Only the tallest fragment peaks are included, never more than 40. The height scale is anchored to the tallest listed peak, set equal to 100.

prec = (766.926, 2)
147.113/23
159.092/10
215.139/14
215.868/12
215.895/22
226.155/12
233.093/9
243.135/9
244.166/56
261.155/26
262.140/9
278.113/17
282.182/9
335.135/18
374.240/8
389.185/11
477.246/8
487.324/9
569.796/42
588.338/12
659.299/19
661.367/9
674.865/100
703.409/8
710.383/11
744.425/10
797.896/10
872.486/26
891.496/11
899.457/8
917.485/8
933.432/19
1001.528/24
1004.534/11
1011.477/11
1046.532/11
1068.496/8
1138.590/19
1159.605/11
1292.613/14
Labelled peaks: 147.113: y1+ +K, 261.155: y2+ +N, 374.240: y3+ +L, 487.324: y4+ +L, 872.486: y9+, 1001.528: y10+ +E, 1138.590: y11+ +H, 569.796: y11++, 674.865: y13++ +PL, 710.383: y14++ +A, 282.182: b3+ +LAP, 661.367: b6+ +LHE, 917.485: b10+, 1046.532: b11+ +E, 1159.605: b12+ +L, 477.246: int PLHE
Top hit: LAPLHEGGAAELLNK, very high, 99%
Mods: none; Elemental formula: C68H113N19O21; Theoretical neutral mass: 1531.8358 Da; Bond coverage: 11 of 14; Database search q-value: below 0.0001; Taxon: Bos taurus; Precursor neutral mass: 1531.837 Da; Order taken from the database: G7-A10
Probably mixed in: IEDGNDFGVAIQEK, 2+, precursor 767.87. Ions: 243.135: b2+, 588.338: y5+, 744.425: y7+, 891.496: y8+, 1292.613: y12+

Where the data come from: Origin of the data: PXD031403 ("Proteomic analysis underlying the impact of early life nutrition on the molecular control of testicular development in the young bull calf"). Species sampled: Bos taurus. The sample: material: testes parenchyma. Digestion was done with trypsin. Setup: Q Exactive, HCD.